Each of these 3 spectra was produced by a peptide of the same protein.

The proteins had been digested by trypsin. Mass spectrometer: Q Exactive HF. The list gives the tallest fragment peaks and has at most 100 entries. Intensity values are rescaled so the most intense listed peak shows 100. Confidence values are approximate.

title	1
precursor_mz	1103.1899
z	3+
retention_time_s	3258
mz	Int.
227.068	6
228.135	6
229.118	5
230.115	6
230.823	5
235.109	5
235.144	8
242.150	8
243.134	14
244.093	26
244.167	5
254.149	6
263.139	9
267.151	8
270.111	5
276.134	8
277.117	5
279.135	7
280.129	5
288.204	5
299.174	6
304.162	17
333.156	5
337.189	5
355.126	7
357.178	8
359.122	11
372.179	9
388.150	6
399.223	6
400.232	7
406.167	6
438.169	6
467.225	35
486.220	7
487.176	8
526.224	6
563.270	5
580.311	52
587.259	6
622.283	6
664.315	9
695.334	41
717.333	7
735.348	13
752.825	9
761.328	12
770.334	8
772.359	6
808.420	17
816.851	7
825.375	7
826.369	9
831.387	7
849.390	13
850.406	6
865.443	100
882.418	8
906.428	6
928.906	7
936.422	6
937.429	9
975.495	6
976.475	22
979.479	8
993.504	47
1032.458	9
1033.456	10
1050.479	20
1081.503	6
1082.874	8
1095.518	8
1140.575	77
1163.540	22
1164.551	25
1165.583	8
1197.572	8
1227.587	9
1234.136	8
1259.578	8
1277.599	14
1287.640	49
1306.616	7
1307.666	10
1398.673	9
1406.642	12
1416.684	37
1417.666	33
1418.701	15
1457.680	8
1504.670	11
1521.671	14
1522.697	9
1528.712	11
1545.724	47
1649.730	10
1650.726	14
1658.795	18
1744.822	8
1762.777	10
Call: VYYHTANSNLNEDQLEEFFQGLDLYER (prob. 0.99)
Peak assignments: 865.443 y(7), 1140.575 y(9), 580.311 y(4), 1287.640 y(10), 1545.724 y(12), 993.504 y(8), 695.334 y(5), 1416.684 y(11), 467.225 y(3), 244.093 NE internal, 1164.551 b(10) isotope, 1163.540 b(10), 976.475 y(8)-NH3, 1050.479 b(9), 1658.795 y(13), 808.420 y(6), 304.162 y(2), 1521.671 b(13), 243.134 LE internal, 1650.726 b(14) isotope, 1277.599 b(11), 735.348 b(6), 849.390 b(7), 761.328 b(13)++, 1406.642 b(12), 1528.712 y(12)-NH3, 359.122 NED internal, 1649.730 b(14), 1033.456 b(9)-NH3, 1762.777 b(15), 1032.458 b(9)-H2O, 372.179 LEE internal, 263.139 b(2), 664.315 b(5), 752.825 b(13)-NH3++, 1398.673 y(11)-H2O, 937.429 b(16)-H2O++, 357.178 LNE internal, 242.150 QL internal, 487.176 NEDQ internal, 235.144 a(2), 1744.822 b(15)-H2O, 1259.578 b(11)-H2O, 276.134 FQ internal, 486.220 EDQL internal, 831.387 b(7)-H2O, 816.851 b(14)-NH3++, 825.375 b(14)++, 717.333 b(6)-H2O, 936.422 b(8), 975.495 y(8)-H2O, 399.223 GLDL internal, 228.135 NL internal, 299.174 QGL internal, 229.118 LD internal, 333.156 FQG internal, 563.270 b(4), 277.117 EF internal

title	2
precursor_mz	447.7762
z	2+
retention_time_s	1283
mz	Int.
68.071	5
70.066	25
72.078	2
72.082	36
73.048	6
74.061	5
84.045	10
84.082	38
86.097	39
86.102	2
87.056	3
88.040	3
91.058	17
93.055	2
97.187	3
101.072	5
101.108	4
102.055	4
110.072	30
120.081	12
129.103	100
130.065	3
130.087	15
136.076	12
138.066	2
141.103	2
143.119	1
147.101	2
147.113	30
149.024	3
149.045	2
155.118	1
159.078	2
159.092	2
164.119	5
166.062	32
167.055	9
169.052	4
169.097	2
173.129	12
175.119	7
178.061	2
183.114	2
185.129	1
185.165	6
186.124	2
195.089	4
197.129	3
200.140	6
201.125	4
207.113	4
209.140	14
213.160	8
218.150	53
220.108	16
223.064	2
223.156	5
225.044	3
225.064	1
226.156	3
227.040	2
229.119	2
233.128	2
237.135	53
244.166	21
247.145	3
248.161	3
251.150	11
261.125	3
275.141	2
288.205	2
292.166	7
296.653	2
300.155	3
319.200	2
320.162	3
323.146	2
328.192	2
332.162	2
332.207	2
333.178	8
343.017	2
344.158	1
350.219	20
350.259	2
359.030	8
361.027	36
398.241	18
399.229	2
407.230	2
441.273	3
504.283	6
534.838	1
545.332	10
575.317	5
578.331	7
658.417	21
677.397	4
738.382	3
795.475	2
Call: VHLVLDAK (prob. 0.99)
Peak assignments: 129.103 y(1)-H2O, 237.135 b(2), 218.150 y(2), 86.097 Imm-L/I, 84.082 Imm-K-NH3, 72.082 Imm-V, 147.113 y(1), 110.072 Imm-H, 658.417 y(6), 350.219 b(3), 398.241 y(7)++, 130.087 y(1)-NH3, 209.140 a(2), 545.332 y(5), 333.178 y(3), 200.140 y(2)-H2O, 677.397 b(6), 101.108 Imm-K, 201.125 y(2)-NH3, 441.273 LVLD internal, 300.155 LDA internal, 88.040 Imm-D, 332.207 b(3)-H2O, 795.475 y(7)

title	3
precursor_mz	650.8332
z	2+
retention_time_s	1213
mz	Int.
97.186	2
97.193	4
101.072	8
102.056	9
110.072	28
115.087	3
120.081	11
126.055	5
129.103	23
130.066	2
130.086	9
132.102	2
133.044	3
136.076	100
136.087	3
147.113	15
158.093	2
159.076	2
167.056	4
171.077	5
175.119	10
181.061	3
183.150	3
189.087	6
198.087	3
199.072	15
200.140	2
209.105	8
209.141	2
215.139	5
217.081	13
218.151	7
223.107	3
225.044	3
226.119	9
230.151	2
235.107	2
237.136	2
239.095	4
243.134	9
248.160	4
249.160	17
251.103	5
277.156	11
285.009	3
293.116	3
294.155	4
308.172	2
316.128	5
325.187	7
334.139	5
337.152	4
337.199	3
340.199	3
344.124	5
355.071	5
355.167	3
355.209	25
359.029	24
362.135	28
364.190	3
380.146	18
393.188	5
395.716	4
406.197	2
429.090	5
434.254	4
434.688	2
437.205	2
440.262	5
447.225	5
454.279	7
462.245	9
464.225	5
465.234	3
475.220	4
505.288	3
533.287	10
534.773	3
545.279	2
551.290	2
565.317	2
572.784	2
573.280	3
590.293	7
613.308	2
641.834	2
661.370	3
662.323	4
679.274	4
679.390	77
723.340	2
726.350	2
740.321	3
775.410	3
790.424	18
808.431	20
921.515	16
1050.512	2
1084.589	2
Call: ESYLEPQVHAK (prob. 0.99)
Peak assignments: 136.076 Imm-Y, 679.390 y(6), 110.072 Imm-H, 362.135 b(3)-H2O, 355.209 y(3), 129.103 y(1)-H2O, 808.431 y(7), 790.424 y(7)-H2O, 380.146 b(3), 249.160 YL-CO internal, 921.515 y(8), 147.113 y(1), 199.072 b(2)-H2O, 217.081 b(2), 277.156 YL internal, 533.287 PQVHA internal, 130.086 y(1)-NH3, 102.056 a(1), 243.134 LE internal, 226.119 PQ internal, 462.245 PQVH internal, 209.105 HA internal, 101.072 Imm-Q, 218.151 y(2), 454.279 y(4), 325.187 PQV internal, 189.087 a(2), 215.139 LE-CO internal, 251.103 SY internal, 475.220 b(4)-H2O, 395.716 y(7)-H2O++, 340.199 y(6)++, 337.199 y(3)-H2O, 223.107 SY-CO internal, 364.190 SYL internal, 237.136 VH internal, 1084.589 y(9), 565.317 y(5)-NH3, 406.197 YLE internal, 308.172 VHA internal, 200.140 y(2)-H2O, 209.141 VH-CO internal

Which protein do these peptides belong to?
GSTO1 (GSTo2, I3QKS2, Locusta migratoria).

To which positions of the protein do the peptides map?
VHLVLDAK (34-41), VYYHTANSNLNEDQLEEFFQGLDLYER (126-152), ESYLEPQVHAK (217-227).

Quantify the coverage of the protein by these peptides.
The peptides cover 46 of the 245 residues, i.e. 19%.